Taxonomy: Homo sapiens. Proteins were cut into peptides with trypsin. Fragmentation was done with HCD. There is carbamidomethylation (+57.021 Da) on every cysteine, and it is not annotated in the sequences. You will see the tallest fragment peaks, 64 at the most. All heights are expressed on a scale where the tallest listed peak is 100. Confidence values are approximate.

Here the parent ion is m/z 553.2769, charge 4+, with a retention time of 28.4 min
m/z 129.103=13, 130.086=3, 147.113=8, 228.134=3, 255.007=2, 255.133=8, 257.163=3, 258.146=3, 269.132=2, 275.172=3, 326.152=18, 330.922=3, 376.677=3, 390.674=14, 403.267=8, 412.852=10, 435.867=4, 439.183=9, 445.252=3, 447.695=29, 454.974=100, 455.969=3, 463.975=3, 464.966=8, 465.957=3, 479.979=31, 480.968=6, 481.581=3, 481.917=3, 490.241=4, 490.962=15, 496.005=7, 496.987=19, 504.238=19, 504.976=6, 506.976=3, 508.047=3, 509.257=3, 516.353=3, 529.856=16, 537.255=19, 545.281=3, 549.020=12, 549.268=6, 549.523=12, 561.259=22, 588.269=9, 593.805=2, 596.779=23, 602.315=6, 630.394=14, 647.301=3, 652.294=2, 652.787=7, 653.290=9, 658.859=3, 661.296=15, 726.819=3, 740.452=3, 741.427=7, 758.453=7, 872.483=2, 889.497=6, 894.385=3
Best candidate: NREHNENLNAEMQNLKQK
ID confidence: high
Lower-ranked matches: -
Mods: none; Molecular formula: C89H148N32O32S; Theoretical neutral mass: 2209.0658 Da; Precursor mass error: +5.7 ppm; Matched intensity: 55%; Cleavages seen: 14 of 17; Protein match: Hyaluronan mediated motility receptor (HMMR, O75330); Position in protein: 307-324; Protein's organism: Homo sapiens; Precursor neutral mass: 2209.078 Da; Order taken from the database: N1-H4
Peak labels: 129.10 y(1)-H2O; 130.09 y(1)-NH3; 147.11 y(1); 228.13 int(NL); 257.16 y(2)-H2O; 258.15 y(2)-NH3; 269.13 b(4)++; 275.17 y(2); 326.15 b(5)++; 390.67 b(6)++; 403.27 y(3); 439.18 b(7)-NH3++; 445.25 y(7)++; 447.70 b(7)++; 504.24 b(8)++; 509.26 a(4); 516.35 y(4); 537.26 b(4); 549.02 precursor-NH3++++; 549.27 precursor-NH3++++ isotope; 549.52 precursor-NH3++++ 2nd isotope; 561.26 b(9)++; 588.27 b(10)-NH3++; 593.81 y(10)-NH3++; 596.78 b(10)++; 602.32 y(10)++; 630.39 y(5); 652.29 b(11)-H2O++; 652.79 b(11)-NH3++; 653.29 b(11)-NH3++ isotope; 658.86 y(11)++; 661.30 b(11)++; 726.82 b(12)++; 741.43 y(6)-NH3; 758.45 y(6); 889.50 y(7); 894.39 b(7)